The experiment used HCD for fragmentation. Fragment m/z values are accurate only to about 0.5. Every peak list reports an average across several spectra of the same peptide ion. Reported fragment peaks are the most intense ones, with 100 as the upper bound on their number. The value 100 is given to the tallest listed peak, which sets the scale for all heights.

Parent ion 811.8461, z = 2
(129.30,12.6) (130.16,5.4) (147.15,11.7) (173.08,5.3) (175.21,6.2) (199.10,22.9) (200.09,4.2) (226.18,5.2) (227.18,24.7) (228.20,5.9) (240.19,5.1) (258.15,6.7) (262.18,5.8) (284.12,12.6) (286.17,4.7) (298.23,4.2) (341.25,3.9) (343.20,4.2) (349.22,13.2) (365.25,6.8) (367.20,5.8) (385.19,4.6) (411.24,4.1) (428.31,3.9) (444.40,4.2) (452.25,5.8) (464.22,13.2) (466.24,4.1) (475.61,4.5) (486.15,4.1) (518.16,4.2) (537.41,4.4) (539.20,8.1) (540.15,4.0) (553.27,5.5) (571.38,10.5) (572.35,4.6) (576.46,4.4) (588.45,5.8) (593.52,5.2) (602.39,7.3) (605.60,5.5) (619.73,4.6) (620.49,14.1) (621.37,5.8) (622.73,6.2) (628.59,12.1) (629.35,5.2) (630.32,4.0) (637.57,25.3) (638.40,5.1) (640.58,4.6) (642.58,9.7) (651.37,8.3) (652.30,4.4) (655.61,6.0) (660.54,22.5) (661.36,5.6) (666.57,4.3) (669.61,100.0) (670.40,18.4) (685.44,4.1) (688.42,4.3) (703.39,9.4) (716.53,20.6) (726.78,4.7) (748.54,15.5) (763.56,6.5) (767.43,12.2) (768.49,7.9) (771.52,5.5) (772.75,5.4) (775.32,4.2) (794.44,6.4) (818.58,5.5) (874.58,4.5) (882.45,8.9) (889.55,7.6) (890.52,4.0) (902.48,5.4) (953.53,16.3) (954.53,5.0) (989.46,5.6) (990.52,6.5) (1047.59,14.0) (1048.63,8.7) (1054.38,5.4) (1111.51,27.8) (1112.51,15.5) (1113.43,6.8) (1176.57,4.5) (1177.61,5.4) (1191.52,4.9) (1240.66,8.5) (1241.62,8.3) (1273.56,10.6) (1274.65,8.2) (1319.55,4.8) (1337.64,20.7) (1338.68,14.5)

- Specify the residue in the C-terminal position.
  K, that is, lysine.

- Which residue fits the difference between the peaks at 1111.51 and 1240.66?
  The gap amounts to 129.15; the matching residue is glutamate (E) at residue mass 129.04.

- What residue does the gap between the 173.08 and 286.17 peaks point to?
  Delta = 113.09; match: leucine or isoleucine (L/I) (residue mass 113.08).

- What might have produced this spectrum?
  - DGLPEGTADM(ox)GVDSDK, probability 99%

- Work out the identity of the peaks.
  147.15 is y1 | 262.18 is y2 | 349.22 is y3 | 464.22 is y4 | 620.49 is y6 | 767.43 is y7 | 882.45 is y8 | 953.53 is y9 | 1111.51 is y11 | 1240.66 is y12 | 1337.64 is y13 | 669.61 is y13++ | 173.08 is b2 | 286.17 is b3 | 670.40 is b7 | 602.39 is y6-H2O | 1319.55 is y13-H2O | 660.54 is y13-H2O++ | 365.25 is b4-H2O | 258.15 is a3 | 621.37 is y6 iso1 | 768.49 is y7 iso1 | 954.53 is y9 iso1 | 1112.51 is y11 iso1 | 1241.62 is y12 iso1 | 1338.68 is y13 iso1

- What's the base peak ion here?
  Peak m/z 669.61 -> y13++: the last 13 residues (PEGTADMGVDSDK), charge 2+.

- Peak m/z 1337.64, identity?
  The ion y13 gives the peak at m/z 1337.64; it corresponds to the last 13 residues (PEGTADMGVDSDK), charge 1+.